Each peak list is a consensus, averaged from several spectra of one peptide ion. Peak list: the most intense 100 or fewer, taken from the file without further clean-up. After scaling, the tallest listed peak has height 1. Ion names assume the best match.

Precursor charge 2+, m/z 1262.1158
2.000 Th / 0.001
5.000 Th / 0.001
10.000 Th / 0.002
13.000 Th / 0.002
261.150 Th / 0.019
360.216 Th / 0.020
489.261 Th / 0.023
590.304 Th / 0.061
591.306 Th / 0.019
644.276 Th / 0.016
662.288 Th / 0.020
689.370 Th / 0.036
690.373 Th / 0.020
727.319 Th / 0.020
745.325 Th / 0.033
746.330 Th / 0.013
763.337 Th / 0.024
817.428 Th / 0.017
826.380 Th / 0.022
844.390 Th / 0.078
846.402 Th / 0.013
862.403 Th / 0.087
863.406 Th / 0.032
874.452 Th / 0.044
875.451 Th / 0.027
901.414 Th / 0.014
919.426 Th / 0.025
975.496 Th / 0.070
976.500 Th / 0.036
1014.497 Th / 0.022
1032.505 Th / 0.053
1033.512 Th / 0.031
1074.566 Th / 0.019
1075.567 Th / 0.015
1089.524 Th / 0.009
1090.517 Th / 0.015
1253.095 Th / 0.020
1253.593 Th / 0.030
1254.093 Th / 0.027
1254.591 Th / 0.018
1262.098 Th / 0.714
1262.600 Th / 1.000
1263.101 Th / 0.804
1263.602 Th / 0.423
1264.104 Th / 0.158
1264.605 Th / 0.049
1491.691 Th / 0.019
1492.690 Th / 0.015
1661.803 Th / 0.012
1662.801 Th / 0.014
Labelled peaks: y2+ +NK 261.150, y3+ +V 360.216, y4+ +E 489.261, y5+ +T 590.304, y6+ +V 689.370, y7+ +Q 817.428, y8+ +G 874.452, y9+ +T 975.496, y10+ +V 1074.566, y14+ 1491.691, y16+ +GL 1661.803, b7+ 662.288, b8+ +T 763.337, b9+ +V 862.403, b10+ +G 919.426, b11+ +L 1032.505, b12+ +G 1089.524, b7-H2O+ 644.276, b8-H2O+ 745.325, b9-H2O+ 844.390, b10-H2O+ 901.414, b11-H2O+ 1014.497, prec-H2O++ 1253.095, prec++ 1262.098, y5+ M+1 591.306, y6+ M+1 690.373, b8-H2O+ M+1 746.330, b9+ M+1 863.406, y8+ M+1 875.451, y9+ M+1 976.500, b11+ M+1 1033.512, y10+ M+1 1075.567, prec-H2O++ M+1 1253.593, prec-H2O++ M+2 1254.093, prec-H2O++ M+3 1254.591, prec++ M+1 1262.600, prec++ M+2 1263.101, prec++ M+3 1263.602, y14+ M+1 1492.690, y16+ M+1 1662.801
Sequence: SSGIETSTVGLGC[+57.0215]EAVTGQVTEVNK
Probability correct: 99%
PTMs: carbamidomethylation on C13; Chemical formula: C103H175N29O42S; Monoisotopic mass: 2522.2170 Da; Share of listed intensity explained: 93%; Bond coverage: 15 of 24; Residues whose order the peaks leave open: S1-S7, C13-A15, N24-K25

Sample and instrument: The origin of the sample is Zea mays. Precursor fragmentation: CID.